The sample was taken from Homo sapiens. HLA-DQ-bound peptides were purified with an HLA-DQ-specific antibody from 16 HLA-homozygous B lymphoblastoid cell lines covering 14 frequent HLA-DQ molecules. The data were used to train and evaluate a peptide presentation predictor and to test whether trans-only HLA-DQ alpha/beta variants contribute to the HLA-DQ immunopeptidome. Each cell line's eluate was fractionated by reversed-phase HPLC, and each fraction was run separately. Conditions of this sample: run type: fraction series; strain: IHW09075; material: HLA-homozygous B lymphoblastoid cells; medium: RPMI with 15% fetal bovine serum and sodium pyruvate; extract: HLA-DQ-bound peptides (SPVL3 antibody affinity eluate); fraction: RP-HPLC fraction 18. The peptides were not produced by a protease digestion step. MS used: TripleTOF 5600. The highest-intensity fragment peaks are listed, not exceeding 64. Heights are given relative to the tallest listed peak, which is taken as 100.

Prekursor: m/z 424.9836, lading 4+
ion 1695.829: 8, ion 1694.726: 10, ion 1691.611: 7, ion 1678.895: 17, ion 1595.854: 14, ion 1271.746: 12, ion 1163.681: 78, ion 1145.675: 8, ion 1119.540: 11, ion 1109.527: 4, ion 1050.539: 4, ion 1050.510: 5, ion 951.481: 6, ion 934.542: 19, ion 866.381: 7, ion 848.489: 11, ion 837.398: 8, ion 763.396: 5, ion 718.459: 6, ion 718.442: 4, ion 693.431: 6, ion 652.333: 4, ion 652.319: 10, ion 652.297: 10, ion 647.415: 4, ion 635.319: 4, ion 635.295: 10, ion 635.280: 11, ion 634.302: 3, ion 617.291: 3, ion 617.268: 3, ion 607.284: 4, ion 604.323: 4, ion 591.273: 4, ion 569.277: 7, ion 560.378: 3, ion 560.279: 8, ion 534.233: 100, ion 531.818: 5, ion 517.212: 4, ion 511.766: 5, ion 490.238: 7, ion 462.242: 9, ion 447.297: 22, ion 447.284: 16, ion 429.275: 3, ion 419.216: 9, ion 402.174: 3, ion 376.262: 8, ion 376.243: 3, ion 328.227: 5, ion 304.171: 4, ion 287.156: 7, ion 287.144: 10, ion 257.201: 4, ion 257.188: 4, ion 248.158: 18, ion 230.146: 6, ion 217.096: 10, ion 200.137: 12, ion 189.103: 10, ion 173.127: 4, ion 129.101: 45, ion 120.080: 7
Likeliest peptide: FRDDTKCLASIAKKT - near certain, 99%
Monoisotopic mass: 1695.8978 Da
Backbone bonds with an ion: 12 of 14
Organism: Bos taurus
Measured neutral mass: 1695.905 Da
Order taken from the database: F1-R2, K14-T15
Fragment annotation: 120.08 immonium F; 200.14 internal AK; 230.15 y2-18; 248.16 y2; 257.20 internal KK; 287.16 b2-17; 304.17 b2; 376.26 y3; 402.17 b3-17; 419.22 b3; 429.28 y4-18; 447.30 y4; 490.24 b8^2; 517.21 b4-17; 531.82 y10^2; 534.23 b4; 560.28 b10-18^2; 560.38 y5; 569.28 b10^2; 607.28 a5; 617.27 b5-18; 617.29 b11-17^2; 635.28 b5; 647.42 y6; 652.33 b12-18^2; 718.44 y7; 763.40 b6; 866.38 b7; 934.54 y9; 1050.51 b9; 1119.54 b10-18; 1145.68 y11-18; 1163.68 y11